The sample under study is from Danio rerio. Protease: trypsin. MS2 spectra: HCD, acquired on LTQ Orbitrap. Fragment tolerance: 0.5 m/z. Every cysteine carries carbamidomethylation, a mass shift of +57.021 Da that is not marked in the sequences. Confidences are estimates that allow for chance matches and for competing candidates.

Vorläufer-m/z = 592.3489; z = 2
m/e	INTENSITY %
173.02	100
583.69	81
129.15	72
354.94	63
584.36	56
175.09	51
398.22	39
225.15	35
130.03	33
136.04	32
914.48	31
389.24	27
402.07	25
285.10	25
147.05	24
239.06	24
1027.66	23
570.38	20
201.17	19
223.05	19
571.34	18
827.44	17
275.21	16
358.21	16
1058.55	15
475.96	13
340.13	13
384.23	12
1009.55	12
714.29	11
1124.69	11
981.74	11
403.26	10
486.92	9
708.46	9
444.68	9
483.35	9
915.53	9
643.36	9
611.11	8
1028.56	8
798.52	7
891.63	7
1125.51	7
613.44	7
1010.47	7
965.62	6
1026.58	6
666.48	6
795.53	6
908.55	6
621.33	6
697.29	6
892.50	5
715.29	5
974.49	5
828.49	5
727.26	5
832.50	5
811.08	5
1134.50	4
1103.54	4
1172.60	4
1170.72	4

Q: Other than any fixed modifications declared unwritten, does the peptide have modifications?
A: No, none.

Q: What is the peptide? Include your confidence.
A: RISLTHSLTR
Posterior probability: 0.99

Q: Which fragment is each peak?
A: a1 129.15 | y1 175.09 | b3-NH3 340.13 | b6++ 354.94 | y3 389.24 | b7++ 398.22 | b5 571.34 | precursor-H2O++ 583.69 | y5 613.44 | y6-NH3 697.29 | b6 708.46 | y6 714.29 | y6 isotope 715.29 | b7 795.53 | y7 827.44 | y7 isotope 828.49 | b8-NH3 891.63 | b8 908.55 | y8 914.48 | y8 isotope 915.53 | b9 1009.55 | y9 1027.66 | y9 isotope 1028.56

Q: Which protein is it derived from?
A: Complement C3 (C3, Q2UVX4, Bos taurus), residues 280 to 289.

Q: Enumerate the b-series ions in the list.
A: b5, b6, b7, b8 and b9.

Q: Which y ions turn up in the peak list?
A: y1, y3, y5, y6, y7, y8 and y9.